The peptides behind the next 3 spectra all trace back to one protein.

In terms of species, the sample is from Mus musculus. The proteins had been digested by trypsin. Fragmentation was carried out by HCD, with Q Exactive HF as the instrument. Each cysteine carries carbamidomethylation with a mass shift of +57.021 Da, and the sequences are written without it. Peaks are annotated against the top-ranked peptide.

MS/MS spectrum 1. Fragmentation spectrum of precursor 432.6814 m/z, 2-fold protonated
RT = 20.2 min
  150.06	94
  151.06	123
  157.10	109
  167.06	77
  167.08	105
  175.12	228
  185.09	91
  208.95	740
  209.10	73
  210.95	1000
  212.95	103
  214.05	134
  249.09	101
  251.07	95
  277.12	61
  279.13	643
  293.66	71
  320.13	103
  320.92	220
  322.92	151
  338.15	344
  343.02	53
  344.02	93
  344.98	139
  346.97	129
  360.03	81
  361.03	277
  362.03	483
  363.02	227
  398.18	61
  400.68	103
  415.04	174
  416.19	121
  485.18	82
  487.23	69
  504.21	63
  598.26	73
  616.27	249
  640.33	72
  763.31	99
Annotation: 279.13 y2; 416.19 y3; 487.23 y4; 616.27 y5; 763.31 y6; 249.09 b2; 398.18 y3-H2O; 598.26 y5-H2O; 185.09 b2-CH4SO; 400.68 p-CH4SO²⁺
Best candidate: TM(ox)EAHPY
Certainty: 99%

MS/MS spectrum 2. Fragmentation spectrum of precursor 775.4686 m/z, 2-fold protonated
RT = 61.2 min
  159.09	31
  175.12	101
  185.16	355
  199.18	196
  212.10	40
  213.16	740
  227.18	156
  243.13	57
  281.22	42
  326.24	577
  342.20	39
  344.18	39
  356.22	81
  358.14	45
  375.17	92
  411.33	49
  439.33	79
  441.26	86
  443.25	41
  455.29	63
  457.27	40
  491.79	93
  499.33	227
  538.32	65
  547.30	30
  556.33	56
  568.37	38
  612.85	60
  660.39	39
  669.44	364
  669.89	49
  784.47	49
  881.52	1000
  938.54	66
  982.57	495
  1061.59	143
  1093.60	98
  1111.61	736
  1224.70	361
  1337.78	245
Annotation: 175.12 y1; 499.33 y4; 669.44 y6; 784.47 y7; 881.52 y8; 441.26 y8²⁺; 982.57 y9; 491.79 y9²⁺; 1111.61 y10; 1224.70 y11; 612.85 y11²⁺; 1337.78 y12; 213.16 b2; 326.24 b3; 439.33 b4; 568.37 b5; 1093.60 y10-H2O; 547.30 y10-H2O²⁺; 660.39 y12-H2O²⁺; 185.16 a2; 411.33 a4; 199.18 internal IL-CO; 227.18 internal IL; 243.13 internal IE; 344.18 internal IET; 356.22 internal LIE; 457.27 internal LIET
Best candidate: VILIETPDGIPVKR
Certainty: 99%

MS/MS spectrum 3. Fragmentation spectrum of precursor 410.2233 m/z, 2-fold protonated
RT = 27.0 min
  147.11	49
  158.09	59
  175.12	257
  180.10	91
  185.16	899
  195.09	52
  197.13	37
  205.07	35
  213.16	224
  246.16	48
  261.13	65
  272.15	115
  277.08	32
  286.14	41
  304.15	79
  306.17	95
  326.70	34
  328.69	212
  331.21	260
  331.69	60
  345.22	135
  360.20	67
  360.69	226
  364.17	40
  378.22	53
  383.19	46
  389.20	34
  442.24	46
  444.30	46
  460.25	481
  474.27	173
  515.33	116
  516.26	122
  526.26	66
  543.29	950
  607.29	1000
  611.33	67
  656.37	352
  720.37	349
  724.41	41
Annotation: 175.12 y1; 331.21 y3; 460.25 y4; 607.29 y5; 304.15 y5²⁺; 720.37 y6; 360.69 y6²⁺; 213.16 b2; 158.09 y1-NH3; 442.24 y4-H2O; 543.29 y5-CH4SO; 272.15 y5-CH4SO²⁺; 656.37 y6-CH4SO; 328.69 y6-CH4SO²⁺; 185.16 a2; 378.22 p-CH4SO²⁺; 261.13 internal LM(ox); 277.08 internal M(ox)E; 286.14 internal EGV
Best candidate: VLM(ox)EGVR
Certainty: 99%

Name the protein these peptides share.
Complement C3 (C3, P01027).